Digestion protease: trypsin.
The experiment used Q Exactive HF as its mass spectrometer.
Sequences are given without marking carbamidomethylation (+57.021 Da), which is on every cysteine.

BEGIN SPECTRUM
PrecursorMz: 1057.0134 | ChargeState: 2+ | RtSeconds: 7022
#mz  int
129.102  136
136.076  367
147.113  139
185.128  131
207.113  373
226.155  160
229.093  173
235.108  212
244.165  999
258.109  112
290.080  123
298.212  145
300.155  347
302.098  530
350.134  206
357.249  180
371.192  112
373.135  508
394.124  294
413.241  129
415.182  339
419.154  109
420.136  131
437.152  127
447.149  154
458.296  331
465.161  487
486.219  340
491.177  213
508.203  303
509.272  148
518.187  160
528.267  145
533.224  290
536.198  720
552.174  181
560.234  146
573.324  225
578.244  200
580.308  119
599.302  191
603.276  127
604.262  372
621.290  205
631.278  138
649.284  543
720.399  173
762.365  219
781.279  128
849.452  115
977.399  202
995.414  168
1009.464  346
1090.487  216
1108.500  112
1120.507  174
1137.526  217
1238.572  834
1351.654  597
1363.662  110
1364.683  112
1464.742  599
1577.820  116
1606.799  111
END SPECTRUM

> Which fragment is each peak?
y(1)-H2O at 129.102 | imm Y at 136.076 | y(1) at 147.113 | AI internal at 185.128 | a(2) at 207.113 | y(2)-H2O at 226.155 | b(2) at 235.108 | y(2) at 244.165 | CE internal at 290.080 | AIL internal at 298.212 | DAI internal at 300.155 | DDA internal at 302.098 | b(3) at 350.134 | y(3) at 357.249 | YDD internal at 394.124 | DAIL internal at 413.241 | DDAI internal at 415.182 | CEF internal at 437.152 | b(4)-H2O at 447.149 | y(4) at 458.296 | b(4) at 465.161 | a(5) at 508.203 | b(5)-H2O at 518.187 | b(5) at 536.198 | CEFD internal at 552.174 | y(5) at 573.324 | a(6) at 621.290 | b(6)-H2O at 631.278 | b(6) at 649.284 | y(6) at 720.399 | b(7) at 762.365 | y(8) at 1009.464 | y(9)-NH3 at 1120.507 | y(9) at 1137.526 | y(10) at 1238.572 | y(11) at 1351.654 | y(12) at 1464.742 | y(13) at 1577.820

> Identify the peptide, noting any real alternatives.
1. AYDDAILLTQCEFDTLPK (0.99)

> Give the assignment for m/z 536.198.
The identity of the m/z 536.198 peak is b(5): the first 5 residues (AYDDA), charge 1+.

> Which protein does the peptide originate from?
Methionyl-tRNA formyltransferase (HCBAA847_0820, A0AAI8MM12), residues 324 to 341.

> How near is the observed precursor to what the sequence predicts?
The theoretical value, m/z 1057.0115, yields a relative error of +1.8 ppm.

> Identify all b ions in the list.
b2, b3, b4, b5, b6 and b7.